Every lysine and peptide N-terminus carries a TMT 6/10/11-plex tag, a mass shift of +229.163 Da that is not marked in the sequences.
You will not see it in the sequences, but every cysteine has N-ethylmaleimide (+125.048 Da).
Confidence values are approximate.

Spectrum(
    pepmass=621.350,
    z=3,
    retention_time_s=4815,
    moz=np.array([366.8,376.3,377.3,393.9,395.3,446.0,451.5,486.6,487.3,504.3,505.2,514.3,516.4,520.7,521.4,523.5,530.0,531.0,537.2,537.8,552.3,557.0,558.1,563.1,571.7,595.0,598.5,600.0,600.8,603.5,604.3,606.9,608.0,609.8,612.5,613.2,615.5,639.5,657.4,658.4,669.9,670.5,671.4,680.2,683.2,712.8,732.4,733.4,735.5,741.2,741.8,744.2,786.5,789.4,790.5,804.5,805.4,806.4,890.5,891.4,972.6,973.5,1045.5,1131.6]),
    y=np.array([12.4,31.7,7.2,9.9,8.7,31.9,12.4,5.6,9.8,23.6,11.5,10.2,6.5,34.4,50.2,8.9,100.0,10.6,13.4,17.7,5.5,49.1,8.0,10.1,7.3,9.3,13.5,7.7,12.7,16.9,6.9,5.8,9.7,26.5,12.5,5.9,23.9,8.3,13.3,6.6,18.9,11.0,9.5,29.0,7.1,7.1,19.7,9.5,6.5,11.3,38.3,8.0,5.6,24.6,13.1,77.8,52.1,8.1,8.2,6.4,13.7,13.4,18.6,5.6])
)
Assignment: LNISFPATGCQK
Reliability: high
Theoretical neutral mass: 1861.0174 Da
Matched intensity: 57%
Backbone bonds with an ion: 8 of 11
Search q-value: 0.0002
Source protein: Small ribosomal subunit protein eS6 (Rps6, P62754)
Position in protein: 3-14
Taxon: Mus musculus
Identified fragments:
530.0: y7²⁺
804.5: b5
805.4: b5 iso1
557.0: b9-H2O²⁺
520.7: y7-H2O²⁺
446.0: y5²⁺
376.3: y1
789.4: y4
615.5: prec-H2O³⁺
504.3: y2
732.4: y3
603.5: y8²⁺
972.6: b7
537.2: b8²⁺
657.4: b4
790.5: y4 iso1
366.8: y3²⁺
451.5: b6²⁺
733.4: y3 iso1
395.3: y4²⁺
639.5: b4-H2O
890.5: y5
744.2: b11²⁺
377.3: y1 iso1
658.4: b4 iso1
786.5: b5-H2O
552.3: b3-H2O

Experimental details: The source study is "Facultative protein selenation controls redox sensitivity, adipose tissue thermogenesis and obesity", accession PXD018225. Sample species: Mus musculus. Protease for the digest: trypsin. The measurements used LTQ Orbitrap Velos as the mass spectrometer and CID for fragmentation. Fragment m/z values are accurate only to about 0.5.